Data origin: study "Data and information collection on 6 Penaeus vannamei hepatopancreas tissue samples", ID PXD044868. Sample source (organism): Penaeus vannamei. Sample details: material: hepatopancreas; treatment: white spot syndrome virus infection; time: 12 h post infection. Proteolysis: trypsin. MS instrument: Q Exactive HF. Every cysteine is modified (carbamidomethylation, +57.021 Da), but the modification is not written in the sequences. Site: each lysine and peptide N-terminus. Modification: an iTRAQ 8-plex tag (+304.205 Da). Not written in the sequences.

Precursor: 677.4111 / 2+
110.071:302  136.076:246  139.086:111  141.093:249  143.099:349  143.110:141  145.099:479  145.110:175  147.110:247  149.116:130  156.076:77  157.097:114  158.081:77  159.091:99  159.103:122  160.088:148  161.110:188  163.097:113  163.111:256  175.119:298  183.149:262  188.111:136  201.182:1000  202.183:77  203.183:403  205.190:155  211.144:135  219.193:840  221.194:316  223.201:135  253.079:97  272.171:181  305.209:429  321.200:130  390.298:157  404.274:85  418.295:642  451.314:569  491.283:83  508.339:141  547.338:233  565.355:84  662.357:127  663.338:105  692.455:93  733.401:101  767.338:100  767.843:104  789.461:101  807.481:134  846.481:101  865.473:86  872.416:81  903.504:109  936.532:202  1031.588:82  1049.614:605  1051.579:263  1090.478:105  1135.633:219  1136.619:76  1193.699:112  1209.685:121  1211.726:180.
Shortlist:
* IEDAIGK [firm]
Mods: only the fixed ones | Calculated monoisotopic mass: 1352.8125 Da | Intensity explained: 23% | Backbone bonds with an ion: 6 of 6 | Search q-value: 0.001 | Measured neutral mass: 1352.808 Da | Order not shown by the fragments: none
Peak labels:
- 451.314: y(1)
- 508.339: y(2)
- 692.455: y(4)
- 807.481: y(5)
- 936.532: y(6)
- 418.295: b(1)
- 547.338: b(2)
- 662.357: b(3)
- 733.401: b(4)
- 846.481: b(5)
- 903.504: b(6)
- 789.461: y(5)-H2O
- 390.298: a(1)
- 305.209: whole tag